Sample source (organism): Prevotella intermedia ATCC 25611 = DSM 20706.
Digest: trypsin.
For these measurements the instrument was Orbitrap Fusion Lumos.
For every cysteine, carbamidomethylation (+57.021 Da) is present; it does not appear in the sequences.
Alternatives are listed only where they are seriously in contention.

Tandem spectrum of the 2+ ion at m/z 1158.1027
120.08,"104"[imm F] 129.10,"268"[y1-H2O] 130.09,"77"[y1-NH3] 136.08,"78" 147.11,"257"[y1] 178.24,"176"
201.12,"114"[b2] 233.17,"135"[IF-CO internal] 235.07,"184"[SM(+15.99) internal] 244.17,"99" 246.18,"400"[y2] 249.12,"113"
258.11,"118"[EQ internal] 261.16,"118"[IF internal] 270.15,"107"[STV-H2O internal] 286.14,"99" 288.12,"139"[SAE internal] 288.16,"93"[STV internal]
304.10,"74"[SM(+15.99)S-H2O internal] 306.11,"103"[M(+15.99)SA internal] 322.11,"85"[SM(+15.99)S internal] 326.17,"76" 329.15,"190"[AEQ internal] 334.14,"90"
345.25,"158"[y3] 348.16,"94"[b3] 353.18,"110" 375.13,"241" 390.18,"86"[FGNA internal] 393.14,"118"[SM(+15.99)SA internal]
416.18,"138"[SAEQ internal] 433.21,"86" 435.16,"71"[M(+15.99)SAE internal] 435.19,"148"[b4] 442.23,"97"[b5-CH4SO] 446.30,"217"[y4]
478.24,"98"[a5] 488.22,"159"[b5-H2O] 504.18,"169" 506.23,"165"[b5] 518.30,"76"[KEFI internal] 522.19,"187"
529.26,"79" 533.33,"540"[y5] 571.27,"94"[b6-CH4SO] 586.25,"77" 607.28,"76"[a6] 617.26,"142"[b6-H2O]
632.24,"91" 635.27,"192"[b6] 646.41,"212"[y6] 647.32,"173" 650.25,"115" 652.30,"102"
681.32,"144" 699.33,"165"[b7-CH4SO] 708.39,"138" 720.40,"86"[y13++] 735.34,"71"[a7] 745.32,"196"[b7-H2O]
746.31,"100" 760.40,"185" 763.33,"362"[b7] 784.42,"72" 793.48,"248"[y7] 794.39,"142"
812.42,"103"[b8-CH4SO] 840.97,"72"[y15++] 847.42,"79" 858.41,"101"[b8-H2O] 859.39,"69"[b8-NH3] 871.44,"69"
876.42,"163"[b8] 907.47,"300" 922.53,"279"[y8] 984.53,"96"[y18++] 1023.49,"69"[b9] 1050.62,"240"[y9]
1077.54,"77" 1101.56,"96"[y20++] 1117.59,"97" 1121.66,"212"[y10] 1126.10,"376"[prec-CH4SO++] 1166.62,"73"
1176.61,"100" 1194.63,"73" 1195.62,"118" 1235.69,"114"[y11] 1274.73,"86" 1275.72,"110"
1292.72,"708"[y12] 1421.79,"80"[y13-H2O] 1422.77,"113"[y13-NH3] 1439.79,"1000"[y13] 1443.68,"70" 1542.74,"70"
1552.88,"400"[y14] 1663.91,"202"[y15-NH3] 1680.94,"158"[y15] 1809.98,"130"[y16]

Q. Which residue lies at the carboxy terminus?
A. Lysine, symbol K.

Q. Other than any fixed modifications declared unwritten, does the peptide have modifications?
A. Yes. The peptide carries the following: oxidation on M3.

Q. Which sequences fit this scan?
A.
  ISM(+15.99)SAEQIFGNAKEFISTVVK, 0.99

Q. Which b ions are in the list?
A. b2, b3, b4, b5, b6, b7, b8 and b9.

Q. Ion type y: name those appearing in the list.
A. y1, y2, y3, y4, y5, y6, y7, y8, y9, y10, y11, y12, y13, y14, y15, y16, y18 and y20.

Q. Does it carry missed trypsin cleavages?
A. 1: after K13.